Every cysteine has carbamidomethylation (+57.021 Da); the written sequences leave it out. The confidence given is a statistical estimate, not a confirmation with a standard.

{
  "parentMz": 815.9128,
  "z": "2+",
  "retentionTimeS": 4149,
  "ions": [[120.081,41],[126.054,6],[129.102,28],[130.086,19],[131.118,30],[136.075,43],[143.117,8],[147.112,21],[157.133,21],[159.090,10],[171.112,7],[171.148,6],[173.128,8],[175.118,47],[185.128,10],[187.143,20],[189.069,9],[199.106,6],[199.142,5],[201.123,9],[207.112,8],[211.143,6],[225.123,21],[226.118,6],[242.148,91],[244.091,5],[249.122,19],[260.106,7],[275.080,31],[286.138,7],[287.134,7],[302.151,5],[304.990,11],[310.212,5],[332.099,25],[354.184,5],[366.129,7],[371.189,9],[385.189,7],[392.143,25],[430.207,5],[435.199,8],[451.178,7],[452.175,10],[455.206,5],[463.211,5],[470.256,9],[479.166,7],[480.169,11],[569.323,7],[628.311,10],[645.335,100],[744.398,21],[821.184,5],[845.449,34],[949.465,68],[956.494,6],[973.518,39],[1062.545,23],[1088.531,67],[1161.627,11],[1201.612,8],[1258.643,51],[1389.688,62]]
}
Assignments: 175.118 y1 +R; 435.199 y3 +ME; 645.335 y5 +PL; 744.398 y6 +V; 845.449 y7 +T; 973.518 y8 +Q; 1088.531 y9 +D; 1201.612 y10 +I; 1258.643 y11 +G; 1389.688 y12 +M; 242.148 b2 +IQ; 430.207 b4 +MG; 287.134 y2-NH3; 628.311 y5-NH3; 956.494 y8-NH3; 225.123 b2-NH3; 143.117 int GI-CO; 171.112 int GI; 173.128 int TV-CO; 189.069 int MG; 201.123 int TV; 211.143 int PL; 244.091 int DQ; 260.106 int QM; 286.138 int GID; 302.151 int MGI; 310.212 int VPL
Best hit: IQMGIDQTVPLMER, probability 99%
Modifications: none; Elemental formula: C69H119N19O22S2; Precursor mass error: -6.6 ppm; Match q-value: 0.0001; Organism: Mus musculus; Observed mass: 1629.811 Da

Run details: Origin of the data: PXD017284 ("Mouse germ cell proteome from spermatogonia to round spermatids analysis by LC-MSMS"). Source organism: Mus musculus. Sample conditions: material: male germ cells; fraction: fraction 2. Digestion of the proteins employed trypsin. Mass spectrometer Q Exactive HF, fragmentation HCD.